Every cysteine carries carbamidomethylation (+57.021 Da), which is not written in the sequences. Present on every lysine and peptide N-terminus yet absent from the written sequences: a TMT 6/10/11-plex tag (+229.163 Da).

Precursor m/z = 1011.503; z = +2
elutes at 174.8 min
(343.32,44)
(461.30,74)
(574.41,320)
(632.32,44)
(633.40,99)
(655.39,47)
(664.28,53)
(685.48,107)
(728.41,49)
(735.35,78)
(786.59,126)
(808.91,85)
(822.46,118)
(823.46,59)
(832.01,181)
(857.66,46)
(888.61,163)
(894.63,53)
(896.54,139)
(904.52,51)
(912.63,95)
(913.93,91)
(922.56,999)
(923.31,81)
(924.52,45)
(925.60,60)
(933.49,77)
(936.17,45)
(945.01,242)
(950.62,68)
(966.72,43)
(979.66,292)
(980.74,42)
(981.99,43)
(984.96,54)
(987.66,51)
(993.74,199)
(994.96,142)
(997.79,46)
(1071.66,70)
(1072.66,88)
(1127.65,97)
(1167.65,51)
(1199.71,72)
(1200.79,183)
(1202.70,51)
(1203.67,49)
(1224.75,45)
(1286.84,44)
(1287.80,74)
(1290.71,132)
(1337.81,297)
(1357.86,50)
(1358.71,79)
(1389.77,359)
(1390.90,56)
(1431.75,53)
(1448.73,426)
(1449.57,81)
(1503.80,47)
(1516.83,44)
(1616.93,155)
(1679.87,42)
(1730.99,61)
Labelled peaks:
| m/z | ion |
|---|---|
| 461.30 | b3 |
| 574.41 | b4 |
| 633.40 | y5 |
| 728.41 | b6 |
| 896.54 | b8 |
| 1127.65 | b10 |
| 1290.71 | b11 |
| 1389.77 | b12 |
| 1390.90 | b12+i |
| 1431.75 | y13-NH3 |
| 1448.73 | y13 |
| 1449.57 | y13+i |
| 1503.80 | b13 |
| 1616.93 | b14 |
| 1730.99 | b15 |
Best hit: GSSLPGPACAYVNLNIC
Match confidence: 99%
PTMs: only the fixed ones
Chemical formula: C84[13C]4H141N22[15N]O27S2
Bond coverage: 10 of 16
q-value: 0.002
Organism: Homo sapiens
Observed mass: 2020.991 Da
Order not shown by the fragments: G1-S3, P5-G6, P7-A8, C9-A10, I16-C17

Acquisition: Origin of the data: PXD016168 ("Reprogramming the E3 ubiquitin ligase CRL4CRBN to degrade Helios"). The sample derives from Homo sapiens. Conditions of this sample: run type: fraction series; strain: Jurkat; material: cells; health: T-cell acute lymphoblastic leukemia cell line; time: 4 hours; tmt channels: vehicle (DMSO) x3, ALV1 1 µM, ALV2 1 µM; fraction: 11. Proteolysis was carried out with trypsin. The instrument in this experiment was Orbitrap Fusion Lumos; ions were fragmented by CID. The fragment scans are low resolution (about ±0.5 m/z).